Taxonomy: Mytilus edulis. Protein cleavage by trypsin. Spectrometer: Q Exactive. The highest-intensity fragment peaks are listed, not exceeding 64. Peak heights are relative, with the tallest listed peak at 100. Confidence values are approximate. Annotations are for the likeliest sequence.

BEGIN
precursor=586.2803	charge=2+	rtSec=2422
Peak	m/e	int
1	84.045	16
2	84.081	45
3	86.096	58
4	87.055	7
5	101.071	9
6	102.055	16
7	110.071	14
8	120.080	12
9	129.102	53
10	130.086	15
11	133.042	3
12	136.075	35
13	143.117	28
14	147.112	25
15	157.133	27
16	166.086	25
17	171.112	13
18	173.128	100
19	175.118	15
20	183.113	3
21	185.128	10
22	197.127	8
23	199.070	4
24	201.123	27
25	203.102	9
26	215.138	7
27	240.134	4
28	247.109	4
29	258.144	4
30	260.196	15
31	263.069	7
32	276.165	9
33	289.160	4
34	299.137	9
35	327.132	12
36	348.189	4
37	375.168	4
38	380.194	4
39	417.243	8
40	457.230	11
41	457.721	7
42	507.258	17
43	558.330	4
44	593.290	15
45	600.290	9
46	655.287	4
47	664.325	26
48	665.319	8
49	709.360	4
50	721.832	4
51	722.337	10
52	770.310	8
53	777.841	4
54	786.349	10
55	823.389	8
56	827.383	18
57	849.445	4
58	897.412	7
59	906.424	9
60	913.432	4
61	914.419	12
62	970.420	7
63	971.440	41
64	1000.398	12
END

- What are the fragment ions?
  - y1 +R, 175.118
- y2 +T, 276.165
- y5 +TSE, 593.290
- y6 +A, 664.325
- y7 +Y, 827.383
- y8 +S, 914.419
- y9 +G, 971.440
- b2 +SL, 201.123
- b3 +G, 258.144
- b2-18, 183.113
- b3-18, 240.134
- a2, 173.128
- internal LG-28, 143.117
- internal LG, 171.112
- imm. E-18, 84.045
- imm. L/I, 86.096
- imm. E, 102.055
- imm. Y, 136.075

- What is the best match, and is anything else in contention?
  SLGSYATSETR
Confidence: 0.99

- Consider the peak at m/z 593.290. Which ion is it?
  The ion y5 gives the peak at m/z 593.290; it corresponds to the last 5 residues (TSETR), charge 1+.

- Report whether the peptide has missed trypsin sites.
  No, none.